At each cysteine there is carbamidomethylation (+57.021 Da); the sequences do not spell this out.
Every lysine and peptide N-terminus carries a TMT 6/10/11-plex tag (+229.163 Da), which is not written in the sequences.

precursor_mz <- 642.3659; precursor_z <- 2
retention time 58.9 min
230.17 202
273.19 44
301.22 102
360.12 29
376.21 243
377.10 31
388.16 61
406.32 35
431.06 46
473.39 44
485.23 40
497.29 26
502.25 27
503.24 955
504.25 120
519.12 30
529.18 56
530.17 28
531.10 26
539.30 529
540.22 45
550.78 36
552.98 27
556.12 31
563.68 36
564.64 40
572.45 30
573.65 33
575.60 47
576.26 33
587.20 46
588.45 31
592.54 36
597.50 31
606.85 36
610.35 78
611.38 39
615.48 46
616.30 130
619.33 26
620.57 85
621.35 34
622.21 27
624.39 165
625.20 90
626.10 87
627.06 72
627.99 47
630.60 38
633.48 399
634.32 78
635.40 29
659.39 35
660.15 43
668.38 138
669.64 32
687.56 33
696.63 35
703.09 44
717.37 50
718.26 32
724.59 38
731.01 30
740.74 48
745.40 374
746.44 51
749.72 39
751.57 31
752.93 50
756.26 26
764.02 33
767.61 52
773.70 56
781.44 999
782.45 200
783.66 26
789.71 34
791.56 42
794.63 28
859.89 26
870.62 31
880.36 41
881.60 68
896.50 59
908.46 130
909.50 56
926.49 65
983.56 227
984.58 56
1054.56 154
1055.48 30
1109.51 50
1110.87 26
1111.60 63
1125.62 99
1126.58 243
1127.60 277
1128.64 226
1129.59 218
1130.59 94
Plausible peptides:
- ASDLEYK (confidence 99%)
Modifications: only the fixed ones
Chemical formula: C52[13C]8H96N10[15N]2O18
Calculated monoisotopic mass: 1282.7175 Da
Intensity explained: 52%
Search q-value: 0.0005
Protein: U3 small nucleolar RNA-associated protein 6 homolog (UTP6, Q9NYH9)
Position in protein: 37-43
Neutral mass: 1282.717 Da
Order not fixed by the main ion series: none
Peak assignments:
273.19  a(1)+
301.22  b(1)+
376.21  y(1)+
377.10  y(1)+ isotope
388.16  b(2)+
485.23  b(3)-H2O+
503.24  b(3)+
504.25  b(3)+ isotope
539.30  y(2)+
540.22  y(2)+ isotope
616.30  b(4)+
633.48  p-H2O++
668.38  y(3)+
745.40  b(5)+
746.44  b(5)+ isotope
781.44  y(4)+
782.45  y(4)+ isotope
896.50  y(5)+
908.46  b(6)+
909.50  b(6)+ isotope
983.56  y(6)+
984.58  y(6)+ isotope

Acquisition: Sample species: Homo sapiens. Proteolysis was carried out with trypsin. MS/MS on Orbitrap Fusion Lumos, fragmentation by CID. The fragment scans are low resolution (about ±0.5 m/z).